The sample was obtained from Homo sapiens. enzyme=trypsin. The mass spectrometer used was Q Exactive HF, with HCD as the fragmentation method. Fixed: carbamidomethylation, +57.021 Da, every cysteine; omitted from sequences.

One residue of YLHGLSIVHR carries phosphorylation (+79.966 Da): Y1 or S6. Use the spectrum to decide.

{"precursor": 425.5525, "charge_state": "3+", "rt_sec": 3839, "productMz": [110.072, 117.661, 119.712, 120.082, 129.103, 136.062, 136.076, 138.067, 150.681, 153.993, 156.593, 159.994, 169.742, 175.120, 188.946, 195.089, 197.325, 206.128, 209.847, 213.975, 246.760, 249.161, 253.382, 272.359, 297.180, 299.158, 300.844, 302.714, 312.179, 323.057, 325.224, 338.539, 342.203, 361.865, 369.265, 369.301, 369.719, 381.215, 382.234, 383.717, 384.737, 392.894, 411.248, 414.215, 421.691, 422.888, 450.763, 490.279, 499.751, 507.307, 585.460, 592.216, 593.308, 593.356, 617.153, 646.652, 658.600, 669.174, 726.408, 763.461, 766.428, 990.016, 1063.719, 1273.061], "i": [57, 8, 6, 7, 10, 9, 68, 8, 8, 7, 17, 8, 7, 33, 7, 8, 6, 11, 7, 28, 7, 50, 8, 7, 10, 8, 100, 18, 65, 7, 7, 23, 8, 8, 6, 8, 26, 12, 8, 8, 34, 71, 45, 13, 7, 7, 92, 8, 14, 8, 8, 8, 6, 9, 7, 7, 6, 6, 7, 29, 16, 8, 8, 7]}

The fragment evidence, b3 at 414.215 and y8²⁺ at 499.751, agrees with S6 but not with Y1. The modification is placed on S6, which gives YLHGLS[Phospho]IVHR.

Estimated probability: 99%
Peak annotations: [(110.072, "imm. H"), (136.076, "imm. Y"), (156.593, "y2²⁺"), (175.120, "y1"), (195.089, "int. HG"), (206.128, "y3²⁺"), (249.161, "a2"), (297.180, "y5-H3PO4²⁺"), (312.179, "y2"), (382.234, "y7-H3PO4²⁺"), (383.717, "b7-H3PO4²⁺"), (392.894, "p-H3PO4³⁺"), (411.248, "y3"), (414.215, "b3"), (450.763, "y8-H3PO4²⁺"), (499.751, "y8²⁺"), (507.307, "y4-NH3"), (593.356, "y5-H3PO4"), (763.461, "y7-H3PO4"), (766.428, "b7-H3PO4")]